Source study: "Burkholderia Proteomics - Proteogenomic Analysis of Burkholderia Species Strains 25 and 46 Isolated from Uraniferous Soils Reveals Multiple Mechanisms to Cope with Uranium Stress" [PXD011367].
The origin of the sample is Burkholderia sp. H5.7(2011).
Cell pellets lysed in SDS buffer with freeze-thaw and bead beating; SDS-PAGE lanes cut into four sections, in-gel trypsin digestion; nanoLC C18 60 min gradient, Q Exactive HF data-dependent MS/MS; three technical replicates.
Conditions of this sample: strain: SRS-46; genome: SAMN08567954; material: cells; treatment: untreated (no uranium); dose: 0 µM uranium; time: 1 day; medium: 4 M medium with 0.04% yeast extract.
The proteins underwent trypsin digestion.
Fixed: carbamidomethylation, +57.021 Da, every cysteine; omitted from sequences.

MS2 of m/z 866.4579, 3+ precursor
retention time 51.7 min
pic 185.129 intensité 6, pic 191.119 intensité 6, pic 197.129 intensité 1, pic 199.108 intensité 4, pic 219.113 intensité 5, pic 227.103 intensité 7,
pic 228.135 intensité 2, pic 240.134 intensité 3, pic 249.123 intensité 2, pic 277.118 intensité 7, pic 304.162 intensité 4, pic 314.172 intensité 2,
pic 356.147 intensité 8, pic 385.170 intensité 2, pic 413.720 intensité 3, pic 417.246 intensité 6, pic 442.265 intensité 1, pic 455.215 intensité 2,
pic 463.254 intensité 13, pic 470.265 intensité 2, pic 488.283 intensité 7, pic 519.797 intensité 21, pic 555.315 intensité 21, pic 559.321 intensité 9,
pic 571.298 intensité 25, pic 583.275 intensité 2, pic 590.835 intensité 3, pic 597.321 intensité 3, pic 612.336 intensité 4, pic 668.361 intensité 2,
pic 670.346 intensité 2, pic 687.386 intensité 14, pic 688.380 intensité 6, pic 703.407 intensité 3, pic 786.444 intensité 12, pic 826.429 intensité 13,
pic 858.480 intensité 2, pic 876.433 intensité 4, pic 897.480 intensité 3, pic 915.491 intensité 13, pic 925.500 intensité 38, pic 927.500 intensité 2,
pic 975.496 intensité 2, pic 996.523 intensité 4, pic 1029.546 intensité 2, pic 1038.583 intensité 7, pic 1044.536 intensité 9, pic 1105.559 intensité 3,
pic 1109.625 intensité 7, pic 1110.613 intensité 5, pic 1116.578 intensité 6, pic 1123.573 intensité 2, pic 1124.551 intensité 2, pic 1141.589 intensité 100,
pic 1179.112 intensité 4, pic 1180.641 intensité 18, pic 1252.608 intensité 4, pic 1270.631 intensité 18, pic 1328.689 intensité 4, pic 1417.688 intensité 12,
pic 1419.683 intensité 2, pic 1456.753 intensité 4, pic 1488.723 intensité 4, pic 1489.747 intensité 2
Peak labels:
* 185.129 = b2
* 191.119 = int. AF-CO
* 199.108 = int. PT
* 219.113 = int. AF
* 227.103 = int. EP
* 228.135 = int. VQ
* 249.123 = int. FE-CO
* 277.118 = int. FE
* 304.162 = y2
* 314.172 = b3
* 356.147 = int. EPE
* 385.170 = int. PTAD
* 413.720 = b8++
* 417.246 = y3
* 442.265 = b4
* 455.215 = int. PEEV
* 463.254 = b9++
* 488.283 = y4
* 519.797 = b10++
* 555.315 = b11++
* 559.321 = y5
* 571.298 = y10++
* 583.275 = int. PEEVQ
* 590.835 = b12++
* 597.321 = int. PTADVL
* 670.346 = y6-NH3
* 687.386 = y6
* 786.444 = y7
* 826.429 = b8
* 897.480 = y8-H2O
* 915.491 = y8
* 925.500 = b9
* 1038.583 = b10
* 1044.536 = y9
* 1109.625 = b11
* 1123.573 = y10-H2O
* 1124.551 = y10-NH3
* 1141.589 = y10
* 1252.608 = y11-H2O
* 1270.631 = y11
* 1417.688 = y12
* 1488.723 = y13
Best hit: ALEKPTADVLAAFEPEEVQAALQ(+0.98)R, 0.99
Modified residues: deamidation on Q23
Chemical formula: C115H185N29O39
Calculated mass: 2596.3384 Da
Precursor error: +5.2 ppm
Share of listed intensity explained: 84%
Backbone bonds with an ion: 18 of 23
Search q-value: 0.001
Residues whose order the peaks leave open: A1-L2, P5-D8, Q23-R24